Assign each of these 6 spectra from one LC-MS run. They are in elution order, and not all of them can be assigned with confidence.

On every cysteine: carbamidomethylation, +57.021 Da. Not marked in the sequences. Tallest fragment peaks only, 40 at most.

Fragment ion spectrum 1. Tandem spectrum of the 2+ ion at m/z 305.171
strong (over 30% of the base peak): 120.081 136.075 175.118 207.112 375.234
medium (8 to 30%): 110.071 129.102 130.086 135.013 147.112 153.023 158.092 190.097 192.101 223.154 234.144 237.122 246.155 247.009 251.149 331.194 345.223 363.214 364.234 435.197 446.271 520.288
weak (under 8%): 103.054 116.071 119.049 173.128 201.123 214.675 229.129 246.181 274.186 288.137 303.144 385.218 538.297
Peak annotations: no ion series assigned
First choice: no peptide assigned

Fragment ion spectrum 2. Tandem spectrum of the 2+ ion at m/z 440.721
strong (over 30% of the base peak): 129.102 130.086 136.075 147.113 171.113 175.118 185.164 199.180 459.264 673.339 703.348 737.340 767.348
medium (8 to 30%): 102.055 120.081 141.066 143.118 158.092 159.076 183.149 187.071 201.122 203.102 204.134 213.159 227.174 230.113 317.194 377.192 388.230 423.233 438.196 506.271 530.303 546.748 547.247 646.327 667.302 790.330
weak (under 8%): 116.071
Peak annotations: no ion series assigned
First choice: unknown

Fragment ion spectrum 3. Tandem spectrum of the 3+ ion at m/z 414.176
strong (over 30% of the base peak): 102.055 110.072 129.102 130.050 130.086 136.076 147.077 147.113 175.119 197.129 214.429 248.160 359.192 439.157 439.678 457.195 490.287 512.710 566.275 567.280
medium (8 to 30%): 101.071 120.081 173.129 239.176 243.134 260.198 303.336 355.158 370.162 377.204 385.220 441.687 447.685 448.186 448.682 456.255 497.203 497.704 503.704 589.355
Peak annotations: no ion series assigned
First choice: unidentified

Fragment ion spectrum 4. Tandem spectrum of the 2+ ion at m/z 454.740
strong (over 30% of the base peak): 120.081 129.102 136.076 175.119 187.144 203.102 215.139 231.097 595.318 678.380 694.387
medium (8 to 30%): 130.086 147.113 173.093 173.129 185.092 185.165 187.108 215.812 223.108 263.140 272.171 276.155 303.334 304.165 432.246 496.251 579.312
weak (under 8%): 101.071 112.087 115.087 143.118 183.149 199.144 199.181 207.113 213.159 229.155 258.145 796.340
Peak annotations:
* 120.081 = immonium F
* 129.102 = y1-H2O
* 130.086 = y1-NH3
* 147.113 = y1
* 203.102 = a2
* 231.097 = b2
* 258.145 = y2-H2O
* 276.155 = y2
* 304.165 = int. VFG
* 432.246 = y4
* 579.312 = y5
* 678.380 = y6
First choice: TEVFGVEK
Certainty: 0.90
Mods: none; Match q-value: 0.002

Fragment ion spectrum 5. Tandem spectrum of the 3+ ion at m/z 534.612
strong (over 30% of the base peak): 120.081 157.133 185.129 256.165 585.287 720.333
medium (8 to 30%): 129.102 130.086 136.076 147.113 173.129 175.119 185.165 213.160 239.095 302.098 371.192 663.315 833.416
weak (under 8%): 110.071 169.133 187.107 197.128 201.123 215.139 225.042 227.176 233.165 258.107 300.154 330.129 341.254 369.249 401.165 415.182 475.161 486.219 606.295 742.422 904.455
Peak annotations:
* 129.102 = y1-H2O
* 130.086 = y1-NH3
* 147.113 = y1
* 157.133 = a2
* 185.129 = b2
* 185.165 = int. IV-CO
* 213.160 = int. IV
* 256.165 = int. ALA
* 300.154 = int. DAL
* 302.098 = int. DDA
* 330.129 = int. VDD
* 369.249 = int. ALAL
* 371.192 = int. DALA
* 401.165 = int. VDDA
* 415.182 = int. DDAL
* 585.287 = b6
* 606.295 = y5
* 663.315 = y6
* 720.333 = y7
* 833.416 = y8
* 904.455 = y9
First choice: AIVDDALALGGCEAVK
Certainty: 0.50
Could also be: AIVDDAIALGGCEAVK, 0.50
Mass alone cannot separate the I and L versions.

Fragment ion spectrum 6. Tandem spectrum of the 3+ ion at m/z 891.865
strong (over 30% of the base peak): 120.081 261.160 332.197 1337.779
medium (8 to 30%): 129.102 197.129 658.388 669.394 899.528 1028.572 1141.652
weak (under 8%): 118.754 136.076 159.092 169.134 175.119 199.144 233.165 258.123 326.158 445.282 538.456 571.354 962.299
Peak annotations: no ion series assigned
First choice: not identified

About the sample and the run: Enzymatic digestion was performed using trypsin. Instrument: Q Exactive HF.